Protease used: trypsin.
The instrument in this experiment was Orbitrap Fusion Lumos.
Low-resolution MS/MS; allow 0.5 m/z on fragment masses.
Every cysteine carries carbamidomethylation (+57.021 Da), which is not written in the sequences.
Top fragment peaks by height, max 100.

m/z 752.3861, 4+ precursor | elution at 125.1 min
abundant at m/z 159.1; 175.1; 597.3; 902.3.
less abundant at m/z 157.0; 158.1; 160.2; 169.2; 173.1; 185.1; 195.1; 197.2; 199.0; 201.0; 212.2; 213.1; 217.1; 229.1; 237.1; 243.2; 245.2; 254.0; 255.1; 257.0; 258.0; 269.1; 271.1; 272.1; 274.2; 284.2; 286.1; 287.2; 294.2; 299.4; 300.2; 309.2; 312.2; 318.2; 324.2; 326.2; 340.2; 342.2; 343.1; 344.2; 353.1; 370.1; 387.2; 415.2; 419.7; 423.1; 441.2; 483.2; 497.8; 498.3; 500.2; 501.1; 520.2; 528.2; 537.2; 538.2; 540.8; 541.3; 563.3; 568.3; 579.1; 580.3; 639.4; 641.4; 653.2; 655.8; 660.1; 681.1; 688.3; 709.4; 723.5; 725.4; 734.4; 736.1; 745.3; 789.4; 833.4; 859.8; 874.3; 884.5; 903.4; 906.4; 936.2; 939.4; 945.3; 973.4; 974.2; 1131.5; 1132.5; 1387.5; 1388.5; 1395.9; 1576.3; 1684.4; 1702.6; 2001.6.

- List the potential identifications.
  LCDRDIEAWLDEGRLSINPRPPVER, probability 0.99

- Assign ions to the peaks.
  157.0: y1-H2O+
158.1: y1-NH3+
159.1: imm(W)
175.1: y1+
274.2: b2+
286.1: y2-H2O+
299.4: y5++
387.2: b6++
483.2: y4-NH3+ or y8++
497.8: y13+++
500.2: y4+
501.1: y4+ isotope
528.2: b4-NH3+
540.8: y14+++
579.1: y15+++ or y5-H2O+
580.3: b9++ or y5-NH3+
597.3: y5+
639.4: y11++
660.1: b5+
833.4: y7-NH3+
902.3: b7+
903.4: b7+ isotope
973.4: b8+
974.2: b8+ isotope
1387.5: b11+
1388.5: b11+ isotope